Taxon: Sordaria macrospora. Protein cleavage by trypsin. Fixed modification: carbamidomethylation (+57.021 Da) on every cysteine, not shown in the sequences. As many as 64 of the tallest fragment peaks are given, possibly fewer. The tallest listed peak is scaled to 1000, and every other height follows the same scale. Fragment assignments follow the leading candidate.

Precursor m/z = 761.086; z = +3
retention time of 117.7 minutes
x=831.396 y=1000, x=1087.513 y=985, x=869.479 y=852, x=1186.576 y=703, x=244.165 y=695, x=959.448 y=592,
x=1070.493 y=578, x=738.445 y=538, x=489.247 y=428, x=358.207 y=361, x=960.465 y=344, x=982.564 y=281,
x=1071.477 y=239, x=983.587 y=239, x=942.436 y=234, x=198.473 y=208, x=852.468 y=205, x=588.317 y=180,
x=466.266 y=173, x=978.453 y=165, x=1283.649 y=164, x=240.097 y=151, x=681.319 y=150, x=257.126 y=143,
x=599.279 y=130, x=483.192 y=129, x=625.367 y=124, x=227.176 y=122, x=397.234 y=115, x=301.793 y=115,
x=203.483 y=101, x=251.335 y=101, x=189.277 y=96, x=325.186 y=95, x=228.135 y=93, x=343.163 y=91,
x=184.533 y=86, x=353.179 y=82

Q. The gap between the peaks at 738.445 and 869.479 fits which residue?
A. Between the peaks lies a gap of 131.034, matching methionine (M), for which the residue mass is 131.040.

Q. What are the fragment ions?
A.
244.165	y2+ +PK
358.207	y3+ +N
489.247	y4+ +M
588.317	y5+ +V
831.396	y7+ +NE
959.448	y8+ +Q
1087.513	y9+ +Q
1186.576	y10+ +V
257.126	b3+ +QGA
738.445	b8+
869.479	b9+ +M
982.564	b10+ +I
942.436	y8-NH3+
1070.493	y9-NH3+
240.097	b3-NH3+
353.179	b4-NH3+
466.266	b5-NH3+
852.468	b9-NH3+

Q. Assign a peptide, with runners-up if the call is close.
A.
#1 QGALIALAMILVQQNEVMNPK	0.99

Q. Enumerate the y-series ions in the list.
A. y2, y3, y4, y5, y7, y8, y9 and y10.

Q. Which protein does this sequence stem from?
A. 26S proteasome regulatory subunit RPN2 (SMACR_08623, A0A8S8ZDR2), residues 763 to 783.